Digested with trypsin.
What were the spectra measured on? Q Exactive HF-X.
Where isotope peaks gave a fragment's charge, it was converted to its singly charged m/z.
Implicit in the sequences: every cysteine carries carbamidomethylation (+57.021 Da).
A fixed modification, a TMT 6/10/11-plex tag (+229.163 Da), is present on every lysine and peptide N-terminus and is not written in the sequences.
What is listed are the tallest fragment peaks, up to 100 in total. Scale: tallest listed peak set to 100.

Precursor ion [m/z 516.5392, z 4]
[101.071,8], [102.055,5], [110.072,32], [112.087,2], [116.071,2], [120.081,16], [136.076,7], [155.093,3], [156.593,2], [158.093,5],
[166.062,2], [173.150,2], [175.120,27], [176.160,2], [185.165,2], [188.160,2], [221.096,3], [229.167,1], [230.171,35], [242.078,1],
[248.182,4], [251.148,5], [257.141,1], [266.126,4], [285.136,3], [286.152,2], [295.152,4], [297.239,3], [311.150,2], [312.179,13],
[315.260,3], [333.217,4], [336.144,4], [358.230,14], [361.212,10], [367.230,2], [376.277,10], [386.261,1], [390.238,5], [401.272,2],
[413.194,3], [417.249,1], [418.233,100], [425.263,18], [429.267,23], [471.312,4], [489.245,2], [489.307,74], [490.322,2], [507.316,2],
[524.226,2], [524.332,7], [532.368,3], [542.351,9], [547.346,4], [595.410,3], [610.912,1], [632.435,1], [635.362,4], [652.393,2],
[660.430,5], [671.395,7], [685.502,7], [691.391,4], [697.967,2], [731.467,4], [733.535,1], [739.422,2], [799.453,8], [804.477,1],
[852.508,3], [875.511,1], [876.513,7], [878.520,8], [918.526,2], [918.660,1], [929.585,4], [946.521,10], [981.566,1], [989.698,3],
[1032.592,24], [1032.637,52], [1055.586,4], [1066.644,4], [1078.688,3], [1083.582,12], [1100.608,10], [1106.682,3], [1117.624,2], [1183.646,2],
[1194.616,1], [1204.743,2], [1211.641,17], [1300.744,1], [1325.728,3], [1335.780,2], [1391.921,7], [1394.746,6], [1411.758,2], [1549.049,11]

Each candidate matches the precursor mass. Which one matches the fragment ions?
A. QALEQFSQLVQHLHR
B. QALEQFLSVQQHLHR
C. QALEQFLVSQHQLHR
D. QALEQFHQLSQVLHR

D. b and y ions matched to peaks: 11 for A, 11 for B, 11 for C and 18 for D.

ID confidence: 0.99
Identified fragments:
230.171,cleaved tag
110.072,imm. H
175.120,y1
429.267,b2
425.263,y3
1211.641,b8
120.081,imm. F
358.230,b1
312.179,y2
1083.582,b7
361.212,y6-H2O++
946.521,b6
1100.608,y9-NH3
542.351,b3
799.453,b5
101.071,imm. Q
524.332,y4
671.395,b4
158.093,y1-NH3
102.055,imm. E
295.152,y2-NH3
1055.586,a7
635.362,y5-NH3
852.508,y7
413.194,internal-QFH
112.087,imm. R-NH3
401.272,a2
739.422,y6
1183.646,a8
652.393,y5
156.593,y2++
1411.758,b10
1117.624,y9
918.526,a6
1194.616,b8-NH3